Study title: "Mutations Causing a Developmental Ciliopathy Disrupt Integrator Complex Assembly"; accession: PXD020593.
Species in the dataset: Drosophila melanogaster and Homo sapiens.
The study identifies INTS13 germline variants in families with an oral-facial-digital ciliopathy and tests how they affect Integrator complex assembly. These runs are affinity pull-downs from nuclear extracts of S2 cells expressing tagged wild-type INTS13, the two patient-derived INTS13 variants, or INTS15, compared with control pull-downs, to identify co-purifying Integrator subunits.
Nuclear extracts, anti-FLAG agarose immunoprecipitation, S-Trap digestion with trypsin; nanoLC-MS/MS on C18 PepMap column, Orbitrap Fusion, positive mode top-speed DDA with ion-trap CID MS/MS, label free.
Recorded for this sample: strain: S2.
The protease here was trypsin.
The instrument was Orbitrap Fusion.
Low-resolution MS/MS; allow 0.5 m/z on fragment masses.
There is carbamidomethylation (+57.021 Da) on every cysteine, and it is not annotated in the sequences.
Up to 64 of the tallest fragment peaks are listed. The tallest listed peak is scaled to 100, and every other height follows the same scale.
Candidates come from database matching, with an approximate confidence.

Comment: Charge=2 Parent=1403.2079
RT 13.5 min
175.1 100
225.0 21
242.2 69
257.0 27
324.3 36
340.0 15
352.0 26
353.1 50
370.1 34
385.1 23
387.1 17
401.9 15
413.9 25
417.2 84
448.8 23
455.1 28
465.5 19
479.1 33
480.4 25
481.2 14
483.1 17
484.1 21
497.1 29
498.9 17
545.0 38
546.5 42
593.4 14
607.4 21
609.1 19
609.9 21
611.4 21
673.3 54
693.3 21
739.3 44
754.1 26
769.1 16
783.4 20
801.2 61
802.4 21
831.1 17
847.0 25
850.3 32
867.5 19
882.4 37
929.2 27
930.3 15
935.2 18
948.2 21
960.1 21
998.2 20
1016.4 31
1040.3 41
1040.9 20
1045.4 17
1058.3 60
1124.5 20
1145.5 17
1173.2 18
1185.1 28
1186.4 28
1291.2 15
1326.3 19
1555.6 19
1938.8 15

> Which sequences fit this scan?
LQQLQQQQQQQQLQQQQQQQNR
Confidence: confident

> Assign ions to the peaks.
y1: 175.1
y3: 417.2
y4: 545.0
y5: 673.3
y6: 801.2
y7: 929.2
y15: 1938.8
b2: 242.2
b3: 370.1
b4: 483.1
b5: 611.4
b6: 739.3
b7: 867.5
y6-H2O: 783.4
b2-NH3: 225.0
b3-H2O: 352.0
b3-NH3: 353.1
b5-H2O: 593.4
b7-NH3: 850.3
a4: 455.1
y6 isotope: 802.4
y7 isotope: 930.3

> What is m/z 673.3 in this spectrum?
Peak m/z 673.3 -> y5: the last 5 residues (QQQNR), charge 1+.

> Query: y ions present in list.
y1, y3, y4, y5, y6, y7 and y15.

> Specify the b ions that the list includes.
b2, b3, b4, b5, b6 and b7.